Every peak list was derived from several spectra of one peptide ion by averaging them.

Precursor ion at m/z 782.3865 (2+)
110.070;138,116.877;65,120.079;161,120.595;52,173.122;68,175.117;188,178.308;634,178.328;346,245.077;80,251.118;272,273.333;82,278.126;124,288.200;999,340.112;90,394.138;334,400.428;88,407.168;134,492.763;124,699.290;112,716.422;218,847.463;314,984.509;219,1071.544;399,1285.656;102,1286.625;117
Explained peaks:
175.117	y1
288.200	y2
716.422	y6
847.463	y7
984.509	y8
492.763	y8++
1071.544	y9
1285.656	y11
394.138	b3
699.290	b6-H2O
251.118	a2
110.070	imm H
120.079	imm F
Top hit: MFDVSHMTIVDLR
Chance of being right: 99%
PTMs: none | Calculated mass: 1562.7585 Da | Matched intensity: 66% | Source protein: Aminomethyltransferase (gcvT, P27248) | Stretches of unproven order: M1-F2, T8-D11

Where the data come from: Biological source: Escherichia coli. Fragmentation: HCD.